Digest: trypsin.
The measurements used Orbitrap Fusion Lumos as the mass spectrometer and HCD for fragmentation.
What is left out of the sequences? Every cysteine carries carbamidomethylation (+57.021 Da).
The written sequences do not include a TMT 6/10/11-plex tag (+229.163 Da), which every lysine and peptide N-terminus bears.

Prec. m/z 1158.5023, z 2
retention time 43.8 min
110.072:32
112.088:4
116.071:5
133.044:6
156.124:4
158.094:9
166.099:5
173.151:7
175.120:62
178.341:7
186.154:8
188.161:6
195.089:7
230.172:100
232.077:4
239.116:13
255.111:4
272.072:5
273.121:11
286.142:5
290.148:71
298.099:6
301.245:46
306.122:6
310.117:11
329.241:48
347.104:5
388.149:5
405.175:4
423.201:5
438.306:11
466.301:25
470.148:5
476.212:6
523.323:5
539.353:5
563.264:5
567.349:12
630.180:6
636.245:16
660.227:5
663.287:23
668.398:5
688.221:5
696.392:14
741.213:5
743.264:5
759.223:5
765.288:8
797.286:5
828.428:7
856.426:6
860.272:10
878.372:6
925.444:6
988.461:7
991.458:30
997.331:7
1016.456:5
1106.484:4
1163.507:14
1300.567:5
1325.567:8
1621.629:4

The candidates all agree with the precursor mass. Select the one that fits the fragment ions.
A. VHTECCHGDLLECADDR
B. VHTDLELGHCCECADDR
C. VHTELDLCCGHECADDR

Option A. Matching the b and y ions to the spectrum gives 19 for A, 9 for B and 10 for C.

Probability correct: 0.99
Ion assignments:
- 110.07: imm H
- 112.09: imm R-NH3
- 133.04: imm C(cam)
- 158.09: y1-NH3
- 175.12: y1
- 195.09: int. HG
- 230.17: tag ion
- 232.08: int. CA
- 239.12: int. HT
- 273.12: y2-NH3
- 286.14: int. GDL
- 290.15: y2
- 298.10: int. CH
- 301.25: a1
- 310.12: int. HGD
- 329.24: b1
- 347.10: int. CAD
- 388.15: y3-NH3
- 405.18: y3
- 423.20: int. HGDL
- 438.31: a2
- 466.30: b2
- 470.15: int. CHGD
- 476.21: y4
- 539.35: a3
- 567.35: b3
- 636.25: y5
- 663.29: b9++
- 668.40: a4
- 696.39: b4
- 765.29: y6
- 828.43: a5
- 856.43: b5
- 878.37: y7
- 988.46: a6
- 991.46: y8
- 1016.46: b6
- 1106.48: y9
- 1163.51: y10
- 1300.57: y11
- 1325.57: b9